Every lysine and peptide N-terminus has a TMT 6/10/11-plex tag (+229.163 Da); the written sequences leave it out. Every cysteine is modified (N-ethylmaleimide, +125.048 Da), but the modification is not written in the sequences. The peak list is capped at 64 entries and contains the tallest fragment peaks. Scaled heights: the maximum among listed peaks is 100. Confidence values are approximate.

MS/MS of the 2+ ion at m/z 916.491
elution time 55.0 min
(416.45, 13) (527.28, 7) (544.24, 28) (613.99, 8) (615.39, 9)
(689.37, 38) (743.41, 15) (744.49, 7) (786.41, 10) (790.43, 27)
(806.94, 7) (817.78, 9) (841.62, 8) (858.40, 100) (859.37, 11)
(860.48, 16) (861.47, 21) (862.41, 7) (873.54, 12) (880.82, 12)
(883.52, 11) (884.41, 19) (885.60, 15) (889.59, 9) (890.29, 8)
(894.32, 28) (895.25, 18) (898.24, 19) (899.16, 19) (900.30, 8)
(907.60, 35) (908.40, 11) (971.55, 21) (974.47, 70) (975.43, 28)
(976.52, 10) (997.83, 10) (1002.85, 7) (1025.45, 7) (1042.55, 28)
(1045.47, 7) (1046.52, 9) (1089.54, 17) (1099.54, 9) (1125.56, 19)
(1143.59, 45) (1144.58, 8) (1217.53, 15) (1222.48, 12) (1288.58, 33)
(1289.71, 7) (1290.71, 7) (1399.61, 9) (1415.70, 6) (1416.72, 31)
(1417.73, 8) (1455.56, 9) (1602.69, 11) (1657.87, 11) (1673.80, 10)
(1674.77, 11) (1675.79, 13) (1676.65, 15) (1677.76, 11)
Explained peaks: y6 (689.37) | y7 +T (790.43) | y8 +A (861.47) | y9 +L (974.47) | y10 +D (1089.54) | y11 +Q (1217.53) | y12 +A (1288.58) | y13 +Q (1416.72) | b2 +WQ (544.24) | b3 +A (615.39) | b4 +Q (743.41) | b5 +D (858.40) | b6 +L (971.55) | b7 +A (1042.55) | b8 +T (1143.59) | b13 (1657.87) | b2-NH3 (527.28) | b7-NH3 (1025.45) | b8-H2O (1125.56) | precursor-H2O^2 (907.60) | b4 13C (744.49) | b5 13C (859.37) | y8 13C (862.41) | y9 13C (975.43) | b8 13C (1144.58) | y12 13C (1289.71) | y13 13C (1417.73)
Peptide: WQAQDLATPQAFAR (99%)
Molecular formula: C80[13C]4H127N22[15N]O23
Calculated mass: 1830.9580 Da
Matched intensity: 60%
Cleavages seen: 9 of 13
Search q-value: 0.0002
Protein: NAD-dependent protein deacylase sirtuin-5, mitochondrial (Sirt5, Q8K2C6)
Species: Mus musculus
Neutral mass: 1830.967 Da

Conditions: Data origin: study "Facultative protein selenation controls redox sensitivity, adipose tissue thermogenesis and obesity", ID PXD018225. organism=Mus musculus. Peptides were produced with trypsin as the protease. Acquired on LTQ Orbitrap Velos with CID. Expect fragment mass errors of up to 0.5 m/z.